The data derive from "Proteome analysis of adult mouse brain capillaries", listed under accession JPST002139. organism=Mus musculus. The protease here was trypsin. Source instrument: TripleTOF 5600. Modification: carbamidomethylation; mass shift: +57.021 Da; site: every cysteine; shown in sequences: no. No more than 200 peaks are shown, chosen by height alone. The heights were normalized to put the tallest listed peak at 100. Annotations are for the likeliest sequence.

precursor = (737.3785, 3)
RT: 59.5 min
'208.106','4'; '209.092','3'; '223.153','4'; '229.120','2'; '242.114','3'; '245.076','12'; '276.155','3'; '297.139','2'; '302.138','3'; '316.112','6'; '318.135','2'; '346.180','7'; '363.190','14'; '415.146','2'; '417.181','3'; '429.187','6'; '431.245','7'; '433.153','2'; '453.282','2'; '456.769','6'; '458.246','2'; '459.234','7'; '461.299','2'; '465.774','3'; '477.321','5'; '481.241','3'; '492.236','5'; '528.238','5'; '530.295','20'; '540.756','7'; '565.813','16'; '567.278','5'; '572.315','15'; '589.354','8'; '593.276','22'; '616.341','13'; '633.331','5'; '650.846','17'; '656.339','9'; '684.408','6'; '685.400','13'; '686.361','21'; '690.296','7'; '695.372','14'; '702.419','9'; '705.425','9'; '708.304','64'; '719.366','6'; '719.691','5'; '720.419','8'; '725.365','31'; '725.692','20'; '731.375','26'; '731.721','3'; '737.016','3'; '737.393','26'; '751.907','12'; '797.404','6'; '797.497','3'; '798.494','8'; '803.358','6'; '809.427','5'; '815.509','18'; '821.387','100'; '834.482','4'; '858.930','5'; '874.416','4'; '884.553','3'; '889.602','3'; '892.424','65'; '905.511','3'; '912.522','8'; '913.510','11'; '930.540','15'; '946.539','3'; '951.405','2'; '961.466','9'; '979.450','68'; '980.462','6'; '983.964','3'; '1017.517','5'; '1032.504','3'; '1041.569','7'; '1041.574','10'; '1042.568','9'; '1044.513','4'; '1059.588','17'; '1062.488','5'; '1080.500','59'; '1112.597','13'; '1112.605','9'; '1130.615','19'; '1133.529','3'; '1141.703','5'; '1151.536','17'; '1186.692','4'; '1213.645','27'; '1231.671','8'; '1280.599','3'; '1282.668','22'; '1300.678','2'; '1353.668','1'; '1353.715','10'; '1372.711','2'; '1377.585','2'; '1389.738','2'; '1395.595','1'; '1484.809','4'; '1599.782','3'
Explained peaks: b2-18 208.106; b2-17 209.092; internal LD 229.120; internal DE 245.076; y2 276.155; y5^2 297.139; internal DEA 316.112; y3 363.190; internal DTES 433.153; b8-18^2 456.769; b4-18 458.246; b4-17 459.234; b8^2 465.774; internal HILL 477.321; y4 492.236; b9^2 530.295; y10^2 540.756; b10^2 565.813; y11-18^2 567.278; b5-17 572.315; b5 589.354; y5 593.276; b11^2 616.341; b12-18^2 650.846; b6-18 684.408; b6-17 685.400; b13-18^2 686.361; y6-18 690.296; b13^2 695.372; b6 702.419; y6 708.304; precursor-18^3 731.375; b14^2 751.907; b7-18 797.497; b7-17 798.494; b15^2 809.427; b7 815.509; y7 821.387; y16-18^2 858.930; y8-18 874.416; y8 892.424; b8-18 912.522; b8-17 913.510; b8 930.540; y9-18 961.466; y9 979.450; b19^2 1032.504; b9-18 1041.574; b9-17 1042.568; b9 1059.588; y10-18 1062.488; y10 1080.500; b10-18 1112.605; b10 1130.615; y11-18 1133.529; y11 1151.536; b11-18 1213.645; b11 1231.671; y12 1280.599; b12-18 1300.678; b13-17 1372.711; y13-18 1377.585; b13 1389.738; y13 1395.595; b14-18 1484.809
Suggested sequence: QPHILLLDEATSALDTESEK
Reliability: very high, 99%
Mods: none | Calculated monoisotopic mass: 2209.1114 Da | Mass error: +1.0 ppm | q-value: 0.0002 | Observed mass: 2209.114 Da | Order not fixed by the main ion series: Q1-L5